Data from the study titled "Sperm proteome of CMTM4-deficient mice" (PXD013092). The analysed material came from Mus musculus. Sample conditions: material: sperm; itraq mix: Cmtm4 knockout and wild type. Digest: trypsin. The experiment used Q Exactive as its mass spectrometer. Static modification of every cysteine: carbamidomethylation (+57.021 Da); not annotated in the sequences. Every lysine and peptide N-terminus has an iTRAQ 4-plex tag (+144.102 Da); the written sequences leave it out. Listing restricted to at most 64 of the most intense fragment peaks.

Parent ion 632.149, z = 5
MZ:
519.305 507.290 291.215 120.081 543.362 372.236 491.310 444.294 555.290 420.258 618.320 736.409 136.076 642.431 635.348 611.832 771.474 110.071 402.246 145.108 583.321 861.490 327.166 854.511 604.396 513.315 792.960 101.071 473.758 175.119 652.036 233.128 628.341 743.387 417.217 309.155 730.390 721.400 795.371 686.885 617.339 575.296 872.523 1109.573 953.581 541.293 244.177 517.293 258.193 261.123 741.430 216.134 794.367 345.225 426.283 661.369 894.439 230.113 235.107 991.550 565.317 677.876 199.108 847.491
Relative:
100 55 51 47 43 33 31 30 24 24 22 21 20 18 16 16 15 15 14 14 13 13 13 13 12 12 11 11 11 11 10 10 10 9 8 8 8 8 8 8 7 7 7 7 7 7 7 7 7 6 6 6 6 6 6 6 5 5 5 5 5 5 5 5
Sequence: ISVVVETVYTHVLHPYPTQITQSEK
Confidence: very high, 99%
PTMs: only the fixed ones
Calculated monoisotopic mass: 3155.7110 Da
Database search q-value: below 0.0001
Source protein: Dolichyl-diphosphooligosaccharide--protein glycosyltransferase subunit 1 (Rpn1, Q91YQ5)
Location: 128-152
Species: Mus musculus
Observed mass: 3155.709 Da
Order not fixed by the main ion series: V8-H11, V12-L13, P15-Y16, P17-T21
Matched peaks: 291.215 = y1; 420.258 = y2; 507.290 = y3; 635.348 = y4; 258.193 = b1; 345.225 = b2; 444.294 = b3; 543.362 = b4; 642.431 = b5; 771.474 = b6; 872.523 = b7; 686.885 = b11(2+); 792.960 = b13(2+); 861.490 = b14(2+); 991.550 = b16(2+); 661.369 = b16(3+); 402.246 = y2-H2O; 617.339 = y4-H2O; 618.320 = y4-NH3; 426.283 = b3-H2O; 854.511 = b7-H2O; 953.581 = b8-H2O; 677.876 = b11-H2O(2+); 199.108 = internal-PT; 230.113 = internal-TQ; 233.128 = internal-PY-CO; 261.123 = internal-PY; 309.155 = internal-PTQ-H2O; 327.166 = internal-PTQ; 101.071 = immonium Q; 110.071 = immonium H; 136.076 = immonium Y; 145.108 = cleaved tag